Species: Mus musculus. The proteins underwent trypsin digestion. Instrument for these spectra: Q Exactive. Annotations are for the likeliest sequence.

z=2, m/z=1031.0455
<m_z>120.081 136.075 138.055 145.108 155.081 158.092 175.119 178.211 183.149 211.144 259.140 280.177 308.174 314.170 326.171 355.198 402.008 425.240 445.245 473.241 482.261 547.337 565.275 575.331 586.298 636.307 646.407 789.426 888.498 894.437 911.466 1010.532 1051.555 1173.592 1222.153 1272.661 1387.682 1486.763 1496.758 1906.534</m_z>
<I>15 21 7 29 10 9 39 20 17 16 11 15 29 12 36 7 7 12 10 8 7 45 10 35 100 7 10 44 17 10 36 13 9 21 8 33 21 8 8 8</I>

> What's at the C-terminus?
Arginine [R].

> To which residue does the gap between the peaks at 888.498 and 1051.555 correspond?
The difference is 163.057, which corresponds to tyrosine (Y), residue mass 163.063.

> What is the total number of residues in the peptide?
Residue count: 16.

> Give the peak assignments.
y1 +R 175.12, y4 +FYT 586.30, y7 +PLD 911.47, y8 +V 1010.53, y9 +Y 1173.59, y10 +V 1272.66, y11 +D 1387.68, y12 +V 1486.76, b1 +(+144.10)-Y 308.17, b4 +GPI 575.33, b6 +VD 789.43, b7 +V 888.50, b8 +Y 1051.56, y1-17 158.09, y2-17 259.14, y7-17 894.44, a1 280.18, a4 547.34, internal-GP 155.08, internal-PI-28 183.15, internal-PI 211.14, internal-VDV 314.17, internal-PLD 326.17, internal-PIVD 425.24, internal-PLDF 473.24, internal-PLDFY 636.31, immonium F 120.08, immonium Y 136.08, cleaved tag 145.11

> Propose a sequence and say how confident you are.
(+144.10)-YGPIVDVYVPLDFYTR
Estimated probability: 0.99